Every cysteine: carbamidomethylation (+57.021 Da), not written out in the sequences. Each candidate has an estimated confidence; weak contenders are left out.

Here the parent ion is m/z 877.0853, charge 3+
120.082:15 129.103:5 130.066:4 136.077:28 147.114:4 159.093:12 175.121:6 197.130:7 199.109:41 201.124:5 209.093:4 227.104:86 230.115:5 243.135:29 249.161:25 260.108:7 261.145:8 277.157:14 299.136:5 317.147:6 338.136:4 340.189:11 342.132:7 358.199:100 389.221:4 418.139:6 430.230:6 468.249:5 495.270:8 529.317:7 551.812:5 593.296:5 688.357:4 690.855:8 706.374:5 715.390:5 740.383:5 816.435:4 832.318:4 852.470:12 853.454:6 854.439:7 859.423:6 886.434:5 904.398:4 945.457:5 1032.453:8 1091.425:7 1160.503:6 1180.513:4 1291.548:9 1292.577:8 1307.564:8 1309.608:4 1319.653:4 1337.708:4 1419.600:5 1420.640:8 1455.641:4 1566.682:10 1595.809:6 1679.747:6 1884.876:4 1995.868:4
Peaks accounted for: [(261.145, "y2 +EL"), (358.199, "y3 +P"), (277.157, "b2 +YL"), (593.296, "b5 +STQ"), (706.374, "b6 +L"), (853.454, "b7 +F"), (1337.708, "b11"), (1595.809, "b13 +EE"), (1884.876, "b15 +CE"), (243.135, "y2-H2O"), (340.189, "y3-H2O"), (468.249, "y4-H2O"), (688.357, "b6-H2O"), (249.161, "a2"), (299.136, "internal STQ-H2O"), (317.147, "internal STQ"), (389.221, "internal QLF"), (418.139, "internal CEQ"), (430.230, "internal LSTQ"), (120.082, "immonium F"), (136.077, "immonium Y")]
Proposed peptide: YLSTQLFQSIREECEQMQPEL, probability 90%
Molecular formula: C113H177N29O39S2
Calculated monoisotopic mass: 2628.2200 Da
Matched intensity: 44%
Bonds covered: 9 of 20
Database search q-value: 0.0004
Protein: Cysteine synthase, chloroplastic/chromoplastic (OASB, P47999)
Neutral mass: 2628.234 Da
Residues whose order the peaks leave open: Y1-L2, S3-Q5, Q8-R11, C14-E15, Q16-Q18, E20-L21

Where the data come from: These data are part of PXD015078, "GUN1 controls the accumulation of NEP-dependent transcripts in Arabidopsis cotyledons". Taxon: Arabidopsis thaliana. The sample: strain: Col-0; genotype: wild type; material: seedlings (cotyledons); treatment: lincomycin; time: 6 days after sowing; extract: soluble protein fraction. Protease used: trypsin. Spectra were acquired on Q Exactive.